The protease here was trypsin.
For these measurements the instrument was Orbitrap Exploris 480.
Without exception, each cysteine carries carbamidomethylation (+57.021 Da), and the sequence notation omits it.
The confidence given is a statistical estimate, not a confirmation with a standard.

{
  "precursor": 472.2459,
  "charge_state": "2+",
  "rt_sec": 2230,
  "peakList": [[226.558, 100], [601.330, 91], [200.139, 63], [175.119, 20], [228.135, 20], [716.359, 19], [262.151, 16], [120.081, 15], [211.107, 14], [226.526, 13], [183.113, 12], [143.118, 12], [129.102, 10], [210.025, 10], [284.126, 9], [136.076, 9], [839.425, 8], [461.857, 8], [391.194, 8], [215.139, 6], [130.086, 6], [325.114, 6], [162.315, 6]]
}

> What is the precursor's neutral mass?
A neutral mass of 942.477 Da follows from (m/z − 1.00728) × 2.

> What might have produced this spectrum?
NLDPLESR
Estimated confidence: near certain

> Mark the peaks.
175.119 → y1
200.139 → a2
211.107 → b2-NH3
228.135 → b2
262.151 → y2
391.194 → y3
601.330 → y5
716.359 → y6